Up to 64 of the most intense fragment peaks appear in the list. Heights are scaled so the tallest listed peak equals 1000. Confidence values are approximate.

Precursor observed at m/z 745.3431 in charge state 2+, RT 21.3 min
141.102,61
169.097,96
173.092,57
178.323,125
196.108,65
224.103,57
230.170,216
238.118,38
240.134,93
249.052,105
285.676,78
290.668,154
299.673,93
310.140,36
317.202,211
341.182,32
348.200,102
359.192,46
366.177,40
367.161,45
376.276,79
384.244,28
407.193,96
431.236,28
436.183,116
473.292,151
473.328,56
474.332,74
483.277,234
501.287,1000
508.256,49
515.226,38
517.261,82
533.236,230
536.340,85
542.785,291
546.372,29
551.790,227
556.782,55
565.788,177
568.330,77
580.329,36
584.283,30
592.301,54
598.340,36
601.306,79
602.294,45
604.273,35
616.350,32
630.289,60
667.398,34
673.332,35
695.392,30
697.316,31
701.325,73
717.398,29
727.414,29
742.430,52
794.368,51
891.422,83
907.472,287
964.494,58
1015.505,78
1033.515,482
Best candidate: [TMT6plex]-SPSPPPDGS[Phospho]PAAT
Confidence: 99%
Chemical formula: C58[13C]4H98N14[15N]O25P; Precursor error: +1.1 ppm; Share of listed intensity explained: 52%; Bond coverage: 7 of 12; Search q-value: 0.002; Protein match: Myc box-dependent-interacting protein 1 (Bin1, O08539); Location: 296-308; Protein's organism: Mus musculus; Neutral mass: 1488.672 Da
Annotated peaks:
| m/z | ion |
|---|---|
| 141.102 | internal PA-CO |
| 169.097 | internal PA |
| 173.092 | y2-H2O |
| 230.170 | whole tag |
| 240.134 | internal PAA |
| 310.140 | internal PPD |
| 317.202 | b1 |
| 341.182 | y4-H2O |
| 359.192 | y4 |
| 367.161 | internal PPDG |
| 407.193 | internal PPPD |
| 473.292 | a3 |
| 483.277 | b3-H2O |
| 501.287 | b3 |
| 580.329 | b4-H2O |
| 598.340 | b4 |
| 667.398 | a5 |
| 695.392 | b5 |
| 697.316 | y8-H3PO4 |
| 794.368 | y9-H3PO4 |
| 891.422 | y10-H3PO4 |
| 907.472 | b7 |
| 964.494 | b8 |
| 1033.515 | b9-H3PO4 |

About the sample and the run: The sample was sourced from Mus musculus. Sample details: strain: C57BL/6J; material: quadriceps muscle; extract: TiO2 phosphopeptide enrichment (acetyl-lysine flow-through); sex: male; mixed groups: young, aged, aged + Corylin, pooled reference. Enzyme: trypsin. Instrument of acquisition: Orbitrap Fusion Lumos.